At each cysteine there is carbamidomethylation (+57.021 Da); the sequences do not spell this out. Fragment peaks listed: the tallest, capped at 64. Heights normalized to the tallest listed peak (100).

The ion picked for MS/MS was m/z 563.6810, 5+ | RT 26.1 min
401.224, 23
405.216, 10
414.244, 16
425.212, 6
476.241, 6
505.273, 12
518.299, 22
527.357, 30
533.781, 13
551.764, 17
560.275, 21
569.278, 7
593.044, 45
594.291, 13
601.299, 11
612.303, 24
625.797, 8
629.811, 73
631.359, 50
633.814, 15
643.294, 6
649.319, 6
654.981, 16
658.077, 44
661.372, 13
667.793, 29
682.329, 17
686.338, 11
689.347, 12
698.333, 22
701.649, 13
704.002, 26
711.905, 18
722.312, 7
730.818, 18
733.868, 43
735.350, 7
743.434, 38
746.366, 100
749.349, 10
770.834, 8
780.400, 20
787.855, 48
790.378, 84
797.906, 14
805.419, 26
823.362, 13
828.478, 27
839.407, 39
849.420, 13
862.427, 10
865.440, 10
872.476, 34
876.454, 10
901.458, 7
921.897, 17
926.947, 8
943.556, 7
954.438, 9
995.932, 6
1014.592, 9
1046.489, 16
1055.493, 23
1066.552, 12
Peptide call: ANLFMKEQEEKAEAEGHESEPIGLK (99%)
Modifications: none; Monoisotopic mass: 2813.3542 Da; Mass error: +5.1 ppm; Bond coverage: 14 of 24; Neutral mass: 2813.369 Da
Explained peaks: 790.378 (y21+++), 733.868 (y14++), 839.407 (y22+++), 743.434 (y7+), 872.476 (y8+), 527.357 (y5+), 704.002 (y19+++), 1055.493 (y19++), 698.333 (y13++), 560.275 (parent-NH3^5), 1046.489 (y19-H2O++), 633.814 (y12++), 797.906 (y15++), 533.781 (y10++), 505.273 (y9++), 689.347 (y13-H2O++), 1066.552 (y10+), 862.427 (y16++), 926.947 (y17++)

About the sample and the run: The sample derives from Arabidopsis thaliana. Protease: trypsin. The measurements were made on Q Exactive.